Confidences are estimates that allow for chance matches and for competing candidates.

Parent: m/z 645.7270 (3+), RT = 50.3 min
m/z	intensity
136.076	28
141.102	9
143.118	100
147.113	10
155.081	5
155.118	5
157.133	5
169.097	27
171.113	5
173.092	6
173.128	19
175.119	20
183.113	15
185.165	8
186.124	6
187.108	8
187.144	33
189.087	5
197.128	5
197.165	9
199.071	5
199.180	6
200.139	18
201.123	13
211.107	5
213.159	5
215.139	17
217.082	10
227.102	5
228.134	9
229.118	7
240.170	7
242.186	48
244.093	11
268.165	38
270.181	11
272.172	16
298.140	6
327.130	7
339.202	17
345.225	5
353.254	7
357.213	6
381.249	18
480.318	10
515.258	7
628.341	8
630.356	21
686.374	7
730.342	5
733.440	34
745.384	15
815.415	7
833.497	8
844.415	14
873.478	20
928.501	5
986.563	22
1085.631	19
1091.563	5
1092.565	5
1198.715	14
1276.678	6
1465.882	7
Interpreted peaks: {"y1 +R": 175.119, "y3 +VA": 345.225, "y6 +GVE": 630.356, "y7 +D": 745.384, "y8 +K": 873.478, "y9 +L": 986.563, "y10 +V": 1085.631, "y11 +I": 1198.715, "y14 +PAV": 1465.882, "y14(2+)": 733.440, "y16(2+) +SI": 833.497, "b1 +[+57.0215]-I": 171.113, "b2 +V": 270.181, "b3 +S": 357.213, "b3-H2O": 339.202, "a1": 143.118, "a2": 242.186, "internal PA-CO": 141.102, "internal PA": 169.097, "internal SI-CO": 173.128, "internal SI-H2O": 183.113, "internal VI-CO": 185.165, "internal VS": 187.108, "internal SI": 201.123, "internal VE-H2O": 211.107, "internal VI": 213.159, "internal VE": 229.118, "internal PAV": 268.165, "internal IPAV": 381.249, "internal PAVIV": 480.318}
Best hit: [+57.0215]-IVSIPAVIVLKDGVEVAR, 0.85
Mods: carbamidomethylation on the N-terminus; Chemical formula: C88H155N23O25; Monoisotopic mass: 1934.1564 Da; Precursor error: +1.4 ppm; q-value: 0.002; Precursor neutral mass: 1934.159 Da; Order not fixed by the main ion series: P5-V7, G13-E15, V16-A17

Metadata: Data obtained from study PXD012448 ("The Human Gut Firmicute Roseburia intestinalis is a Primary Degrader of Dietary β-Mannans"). Sample origin: Roseburia intestinalis L1-82. Sample conditions: strain: L1-82; genome: PRJNA30005; medium: YCFA with 0.5% glucose; time: mid-exponential phase. Digestion was done with trypsin. Fragmentation by HCD; spectra measured on Q Exactive.